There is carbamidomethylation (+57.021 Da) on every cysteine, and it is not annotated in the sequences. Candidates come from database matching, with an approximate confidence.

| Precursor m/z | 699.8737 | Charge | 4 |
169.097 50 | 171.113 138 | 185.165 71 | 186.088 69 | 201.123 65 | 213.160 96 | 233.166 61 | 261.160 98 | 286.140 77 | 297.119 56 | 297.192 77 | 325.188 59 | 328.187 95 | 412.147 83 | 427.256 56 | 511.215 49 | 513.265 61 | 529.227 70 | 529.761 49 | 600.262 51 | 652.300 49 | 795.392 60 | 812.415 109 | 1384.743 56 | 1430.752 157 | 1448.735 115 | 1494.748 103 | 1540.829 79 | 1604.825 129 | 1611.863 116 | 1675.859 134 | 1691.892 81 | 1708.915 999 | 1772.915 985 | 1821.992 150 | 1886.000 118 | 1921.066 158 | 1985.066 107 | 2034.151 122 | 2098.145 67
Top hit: AVENADVIVIPAGVPRKPGM[+15.9949]TRDDLF (fairly high)
Mods: oxidation on M20
Calculated mass: 2795.4640 Da
Intensity explained: 77%
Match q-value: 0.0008
Taxon: Caenorhabditis elegans
Specificity: one end was not made by the enzyme
Order not fixed by the main ion series: A1-V2, E3-D6, G13-V14, P15-F26
Peaks accounted for: 171.11 = b2; 261.16 = y2-H2O; 286.14 = int(ADV); 325.19 = int(PAGV); 328.19 = int(DVI); 427.26 = int(DVIV); 600.26 = b6; 795.39 = b8-NH3; 812.42 = b8; 1384.74 = y12-CH4SO; 1448.74 = y12; 1540.83 = y14-CH4SO; 1604.83 = y14; 1611.86 = y15-CH4SO; 1675.86 = y15; 1708.92 = y16-CH4SO; 1772.92 = y16; 1821.99 = y17-CH4SO; 1886.00 = y17; 1921.07 = y18-CH4SO; 1985.07 = y18; 2034.15 = y19-CH4SO; 2098.15 = y19

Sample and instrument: Taxonomy: Caenorhabditis elegans. The protease used was chymotrypsin.